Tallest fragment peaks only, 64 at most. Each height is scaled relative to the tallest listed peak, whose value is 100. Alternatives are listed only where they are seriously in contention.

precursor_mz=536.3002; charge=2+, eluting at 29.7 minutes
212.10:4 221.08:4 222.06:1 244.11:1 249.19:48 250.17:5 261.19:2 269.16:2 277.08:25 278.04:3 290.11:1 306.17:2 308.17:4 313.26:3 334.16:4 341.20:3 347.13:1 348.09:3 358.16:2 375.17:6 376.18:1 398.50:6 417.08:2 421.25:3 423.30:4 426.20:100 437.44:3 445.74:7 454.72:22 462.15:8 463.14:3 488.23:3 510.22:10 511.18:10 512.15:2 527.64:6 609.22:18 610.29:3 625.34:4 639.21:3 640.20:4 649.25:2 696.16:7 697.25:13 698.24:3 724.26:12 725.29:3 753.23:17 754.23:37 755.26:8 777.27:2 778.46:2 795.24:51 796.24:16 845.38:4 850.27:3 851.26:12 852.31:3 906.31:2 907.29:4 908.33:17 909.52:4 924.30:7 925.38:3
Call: YLGLHINNK 99%
Calculated mass: 1070.5873 Da
Mass error: -1.3 ppm
Explained intensity: 38%
Backbone bonds with an ion: 6 of 8
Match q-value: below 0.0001
Protein: Uncharacterized protein (zpbO, S5DW22)
Protein's organism: Bacillus subtilis
What each peak is: 249.19 is a2, 277.08 is b2, 334.16 is b3, 375.17 is y3, 376.18 is y3+i, 454.72 is y8(2+), 488.23 is y4, 625.34 is y5, 697.25 is b6, 698.24 is b6+i, 795.24 is y7, 796.24 is y7+i, 907.29 is b8-H2O, 908.33 is y8 or b8-NH3

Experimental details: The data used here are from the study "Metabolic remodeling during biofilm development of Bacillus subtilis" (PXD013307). The biological source of the sample is Bacillus subtilis subsp. subtilis NCIB 3610 = ATCC 6051 = DSM 10. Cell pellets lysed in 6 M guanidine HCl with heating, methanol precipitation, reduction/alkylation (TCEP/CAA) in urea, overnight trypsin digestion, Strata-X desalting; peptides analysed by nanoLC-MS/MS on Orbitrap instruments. The sample: strain: NCIB 3610; material: pellicle biofilm cells; time: 28 h. Proteolysis: trypsin. Fragmentation mode: HCD. Fragments were measured at unit resolution, so match them within 0.5 m/z.